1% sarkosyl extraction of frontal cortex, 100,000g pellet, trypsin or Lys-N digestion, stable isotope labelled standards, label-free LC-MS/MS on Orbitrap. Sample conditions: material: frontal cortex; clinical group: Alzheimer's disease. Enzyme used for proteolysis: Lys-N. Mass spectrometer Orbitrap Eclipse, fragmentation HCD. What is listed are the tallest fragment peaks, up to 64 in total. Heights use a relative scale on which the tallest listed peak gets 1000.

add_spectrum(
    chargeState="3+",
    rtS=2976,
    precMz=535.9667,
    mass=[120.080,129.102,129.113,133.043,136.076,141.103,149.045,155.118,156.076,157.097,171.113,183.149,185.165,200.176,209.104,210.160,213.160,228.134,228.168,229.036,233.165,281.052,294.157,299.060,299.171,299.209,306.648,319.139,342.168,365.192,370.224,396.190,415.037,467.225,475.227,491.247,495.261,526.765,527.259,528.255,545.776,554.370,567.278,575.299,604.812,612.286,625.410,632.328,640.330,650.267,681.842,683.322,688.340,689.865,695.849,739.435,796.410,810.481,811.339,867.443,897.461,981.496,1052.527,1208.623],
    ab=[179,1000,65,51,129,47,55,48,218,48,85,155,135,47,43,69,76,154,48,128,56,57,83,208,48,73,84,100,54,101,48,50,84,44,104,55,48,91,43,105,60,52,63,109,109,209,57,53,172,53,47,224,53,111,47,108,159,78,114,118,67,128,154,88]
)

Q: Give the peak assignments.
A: 156.076 is y1, 319.139 is y2, 475.227 is y3, 612.286 is y4, 306.648 is y4^2, 683.322 is y5, 342.168 is y5^2, 796.410 is y6, 867.443 is y7, 981.496 is y8, 491.247 is y8^2, 1052.527 is y9, 526.765 is y9^2, 1208.623 is y11, 604.812 is y11^2, 640.330 is y12^2, 689.865 is y13^2, 228.168 is b2, 554.370 is b6, 625.410 is b7, 739.435 is b8, 370.224 is b8^2, 810.481 is b9, 210.160 is b2-H2O, 155.118 is b3-H2O^2, 200.176 is a2, 228.134 is int(VAG), 299.171 is int(NAL), 129.113 is R immonium, 136.076 is Y immonium

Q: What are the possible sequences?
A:
* KVVAGVANALAHRYH (good, 90%)